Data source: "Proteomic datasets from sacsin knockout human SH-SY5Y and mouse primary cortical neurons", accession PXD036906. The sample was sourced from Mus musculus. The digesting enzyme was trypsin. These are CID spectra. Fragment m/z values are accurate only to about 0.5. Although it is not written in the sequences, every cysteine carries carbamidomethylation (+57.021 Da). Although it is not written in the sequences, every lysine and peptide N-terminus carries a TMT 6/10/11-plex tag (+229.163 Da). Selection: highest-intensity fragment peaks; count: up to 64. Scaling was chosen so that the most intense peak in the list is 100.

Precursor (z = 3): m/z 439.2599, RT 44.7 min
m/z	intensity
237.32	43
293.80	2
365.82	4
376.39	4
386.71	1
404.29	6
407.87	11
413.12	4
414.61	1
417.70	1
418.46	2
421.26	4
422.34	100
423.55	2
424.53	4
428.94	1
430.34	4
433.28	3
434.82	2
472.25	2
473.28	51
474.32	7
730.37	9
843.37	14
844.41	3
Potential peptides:
1. ENEQIPK [favoured]
Interpreted peaks: 237.32 (y2(2+) or b2(2+)), 293.80 (y3(2+)), 365.82 (b4(2+)), 376.39 (y1), 422.34 (b5(2+) or y5(2+)), 433.28 (precursor-18(3+)), 473.28 (y2 or b2), 730.37 (b4), 843.37 (b5 or y5)